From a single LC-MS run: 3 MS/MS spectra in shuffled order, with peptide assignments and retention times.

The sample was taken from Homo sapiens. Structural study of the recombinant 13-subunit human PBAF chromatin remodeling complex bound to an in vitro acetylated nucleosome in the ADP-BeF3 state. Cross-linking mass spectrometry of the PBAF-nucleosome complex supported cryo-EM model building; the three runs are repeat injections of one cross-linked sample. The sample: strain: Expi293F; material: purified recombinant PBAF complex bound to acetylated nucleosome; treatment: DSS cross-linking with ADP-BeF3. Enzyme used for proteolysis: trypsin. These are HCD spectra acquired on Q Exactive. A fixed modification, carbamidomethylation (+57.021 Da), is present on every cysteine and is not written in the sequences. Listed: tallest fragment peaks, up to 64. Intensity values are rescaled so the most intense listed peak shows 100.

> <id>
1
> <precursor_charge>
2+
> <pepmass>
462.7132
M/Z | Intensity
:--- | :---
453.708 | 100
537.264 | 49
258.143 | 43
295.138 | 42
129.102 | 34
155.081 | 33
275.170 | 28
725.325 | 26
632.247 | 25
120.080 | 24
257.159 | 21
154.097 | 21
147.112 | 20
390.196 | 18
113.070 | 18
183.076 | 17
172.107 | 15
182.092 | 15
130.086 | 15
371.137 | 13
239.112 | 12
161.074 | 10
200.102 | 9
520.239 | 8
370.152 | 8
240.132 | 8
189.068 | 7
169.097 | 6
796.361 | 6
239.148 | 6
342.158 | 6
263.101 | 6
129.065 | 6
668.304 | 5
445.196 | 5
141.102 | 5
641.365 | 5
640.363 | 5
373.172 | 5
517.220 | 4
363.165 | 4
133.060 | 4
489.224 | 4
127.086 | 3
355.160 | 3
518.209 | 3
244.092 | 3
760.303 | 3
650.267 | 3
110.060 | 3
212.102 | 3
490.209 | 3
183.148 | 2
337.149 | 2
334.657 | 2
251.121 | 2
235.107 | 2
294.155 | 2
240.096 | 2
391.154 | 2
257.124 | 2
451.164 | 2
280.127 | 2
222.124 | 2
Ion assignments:
147.112,y1
390.196,y3
537.264,y4
668.304,y5
334.657,y5 2+
796.361,y6
257.124,b2
129.102,y1-H2O
130.086,y1-NH3
373.172,y3-NH3
520.239,y4-NH3
239.112,b2-H2O
240.096,b2-NH3
370.152,b3-H2O
371.137,b3-NH3
517.220,b4-H2O
518.209,b4-NH3
760.303,b6-H2O
453.708,parent-H2O 2+
120.080,imm(F)
Best candidate: QQMFENK
Match confidence: strong, 95%
Alternative assignments: QQMFNEK [very weak, 5%]
tR = 38.8 min

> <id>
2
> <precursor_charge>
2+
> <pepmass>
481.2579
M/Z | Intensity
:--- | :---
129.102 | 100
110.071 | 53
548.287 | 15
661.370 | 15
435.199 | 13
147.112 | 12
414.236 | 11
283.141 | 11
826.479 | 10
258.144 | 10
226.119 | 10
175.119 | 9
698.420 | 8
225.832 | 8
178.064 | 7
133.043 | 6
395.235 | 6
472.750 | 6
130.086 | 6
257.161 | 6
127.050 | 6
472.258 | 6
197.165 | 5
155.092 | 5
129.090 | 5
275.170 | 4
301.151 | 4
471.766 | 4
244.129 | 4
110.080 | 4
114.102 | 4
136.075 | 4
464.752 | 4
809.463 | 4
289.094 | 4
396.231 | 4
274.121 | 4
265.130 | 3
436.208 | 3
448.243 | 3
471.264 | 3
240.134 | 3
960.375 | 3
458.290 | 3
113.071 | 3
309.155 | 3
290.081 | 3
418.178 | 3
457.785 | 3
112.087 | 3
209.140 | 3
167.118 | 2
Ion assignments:
147.112,y1
275.170,y2
435.199,y3
548.287,y4
661.370,y5
395.235,y6 2+
301.151,b3
414.236,b4
129.102,y1-H2O
130.086,y1-NH3
257.161,y2-H2O
258.144,y2-NH3
418.178,y3-NH3
283.141,b3-H2O
396.231,b4-H2O
472.258,parent-H2O 2+
472.750,parent-NH3 2+
133.043,imm(C(cam))
Best candidate: GDKIICQK
Match confidence: very strong, 99%
tR = 12.7 min

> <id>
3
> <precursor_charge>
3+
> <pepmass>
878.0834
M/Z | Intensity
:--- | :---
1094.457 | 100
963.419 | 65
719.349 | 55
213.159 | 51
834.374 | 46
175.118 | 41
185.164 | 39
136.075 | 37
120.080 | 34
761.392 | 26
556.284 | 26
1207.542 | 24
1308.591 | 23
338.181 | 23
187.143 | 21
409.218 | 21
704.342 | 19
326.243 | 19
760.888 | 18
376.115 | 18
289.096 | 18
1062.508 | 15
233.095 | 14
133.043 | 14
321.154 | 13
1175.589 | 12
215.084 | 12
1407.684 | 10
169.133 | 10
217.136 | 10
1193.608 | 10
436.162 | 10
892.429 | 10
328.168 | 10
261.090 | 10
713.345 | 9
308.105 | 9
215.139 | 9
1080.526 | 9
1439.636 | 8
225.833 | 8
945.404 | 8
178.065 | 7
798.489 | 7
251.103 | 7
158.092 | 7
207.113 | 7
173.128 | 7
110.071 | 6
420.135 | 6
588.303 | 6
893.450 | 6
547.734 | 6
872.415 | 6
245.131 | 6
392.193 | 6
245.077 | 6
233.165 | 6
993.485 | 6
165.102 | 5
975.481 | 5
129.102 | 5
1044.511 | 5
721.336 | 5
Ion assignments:
175.118,y1
338.181,y2
409.218,y3
556.284,y4
719.349,y5
834.374,y6
963.419,y7
1094.457,y8
547.734,y8 2+
1207.542,y9
1308.591,y10
1439.636,y11
213.159,b2
326.243,b3
761.392,b6
993.485,b8
1080.526,b9
1193.608,b10
158.092,y1-NH3
321.154,y2-NH3
392.193,y3-NH3
945.404,y7-H2O
975.481,b8-H2O
1062.508,b9-H2O
1175.589,b10-H2O
1407.684,b12-H2O
185.164,a2
187.143,int TI-CO
215.084,int MT-H2O
215.139,int TI
217.136,int LM-CO
233.095,int MT
245.077,int ED
245.131,int LM
261.090,int ME
289.096,int CQ
308.105,int FC
376.115,int MED
420.135,int CQM
436.162,int FCQ
120.080,imm(F)
133.043,imm(C(cam))
136.075,imm(Y)
Best candidate: VLLFCQMTSLMTIMEDYFAYR
Match confidence: strong, 90%
tR = 128.3 min